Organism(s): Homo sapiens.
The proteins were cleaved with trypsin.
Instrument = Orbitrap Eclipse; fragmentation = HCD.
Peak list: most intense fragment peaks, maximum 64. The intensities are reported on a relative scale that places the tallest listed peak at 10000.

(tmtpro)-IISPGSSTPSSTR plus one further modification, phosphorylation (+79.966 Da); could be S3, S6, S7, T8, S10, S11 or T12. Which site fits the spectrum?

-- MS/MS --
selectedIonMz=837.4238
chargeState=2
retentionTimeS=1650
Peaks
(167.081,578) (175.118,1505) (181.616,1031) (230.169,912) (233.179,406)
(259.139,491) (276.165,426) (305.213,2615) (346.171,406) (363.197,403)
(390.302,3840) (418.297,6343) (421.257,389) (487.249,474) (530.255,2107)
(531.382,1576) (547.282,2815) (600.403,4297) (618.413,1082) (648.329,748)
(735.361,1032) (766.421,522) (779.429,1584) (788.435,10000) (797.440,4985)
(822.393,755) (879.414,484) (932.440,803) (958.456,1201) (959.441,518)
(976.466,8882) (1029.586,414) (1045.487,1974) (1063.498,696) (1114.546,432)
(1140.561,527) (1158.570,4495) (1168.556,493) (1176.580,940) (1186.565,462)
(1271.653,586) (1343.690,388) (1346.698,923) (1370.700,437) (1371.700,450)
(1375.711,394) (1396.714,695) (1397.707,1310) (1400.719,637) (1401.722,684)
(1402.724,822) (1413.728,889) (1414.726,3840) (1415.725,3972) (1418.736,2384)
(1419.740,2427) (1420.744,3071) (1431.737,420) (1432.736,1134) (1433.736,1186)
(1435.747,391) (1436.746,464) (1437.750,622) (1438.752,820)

(tmtpro)-IIS(ph)PGSSTPSSTR, with S3 as the site. The ions y(8) at 822.393, y(9) at 879.414 and y(10) at 976.466 fit S3 and not S6. Checked against y(7) at 735.361, y(8) at 822.393 and y(10) at 976.466: S3 fits, no fit for S7. Compatible with y(7) at 735.361, y(8) at 822.393 and y(10) at 976.466: S3. Not compatible: T8.

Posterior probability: 0.99
Identified fragments: 175.118 y(1), 259.139 y(2)-17, 276.165 y(2), 305.213 cleaved tag, 346.171 y(3)-17, 363.197 y(3), 390.302 a(1), 418.297 b(1), 530.255 y(5)-17, 531.382 b(2), 547.282 y(5), 600.403 b(3)-98, 648.329 y(6), 735.361 y(7), 788.435 prec-98(2+), 822.393 y(8), 879.414 y(9), 958.456 y(10)-18, 959.441 y(10)-17, 976.466 y(10), 1029.586 b(8)-98, 1045.487 y(11)-98, 1158.570 y(12)-98